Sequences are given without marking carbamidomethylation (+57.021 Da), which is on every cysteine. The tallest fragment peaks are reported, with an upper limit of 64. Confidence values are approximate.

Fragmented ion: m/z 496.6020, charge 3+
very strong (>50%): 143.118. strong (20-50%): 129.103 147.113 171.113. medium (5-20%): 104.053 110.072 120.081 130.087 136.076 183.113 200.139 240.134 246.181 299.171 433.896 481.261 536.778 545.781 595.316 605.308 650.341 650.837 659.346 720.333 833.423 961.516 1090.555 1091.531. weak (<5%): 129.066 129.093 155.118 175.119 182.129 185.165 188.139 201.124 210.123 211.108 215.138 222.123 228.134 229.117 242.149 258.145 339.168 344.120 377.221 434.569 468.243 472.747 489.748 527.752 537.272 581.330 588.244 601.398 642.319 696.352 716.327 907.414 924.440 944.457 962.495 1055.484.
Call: GLQVEKLDNNMVK
Posterior probability: 99%
Modified residues: none; Theoretical neutral mass: 1486.7814 Da; Matched intensity: 76%; Backbone bonds with an ion: 10 of 12; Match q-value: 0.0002; Source protein: Trigger factor (tig, B0MBM3); Residues: 2-14; Protein's organism: Anaerostipes caccae; Measured neutral mass: 1486.784 Da; Order not fixed by the main ion series: G1-L2
Assignments: 104.053: immonium M, 129.103: y1-H2O, 130.087: y1-NH3, 143.118: a2, 147.113: y1, 171.113: b2, 200.139: internal QV-CO, 201.124: internal VE-CO, 211.108: internal VE-H2O, 228.134: internal QV, 229.117: internal VE, 240.134: internal EK-H2O, 242.149: internal LQ, 246.181: y2, 258.145: internal EK, 299.171: b3, 344.120: internal DNN, 377.221: y3, 472.747: y8-NH3++, 481.261: y8++, 536.778: y9-H2O++, 537.272: y9-NH3++, 545.781: y9++, 595.316: y10++, 605.308: y5, 650.341: y11-H2O++, 650.837: y11-NH3++, 659.346: y11++, 720.333: y6, 833.423: y7, 961.516: y8, 1090.555: y9

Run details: Species listed for the study: Anaerostipes caccae and Pseudoramibacter alactolyticus. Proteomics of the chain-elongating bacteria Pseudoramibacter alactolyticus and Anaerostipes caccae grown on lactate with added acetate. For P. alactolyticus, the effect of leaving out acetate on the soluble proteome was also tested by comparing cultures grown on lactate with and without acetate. Sample details: material: cells; time: mid-exponential phase. Cleavage enzyme: trypsin. Mass spectrometer Q Exactive, fragmentation HCD.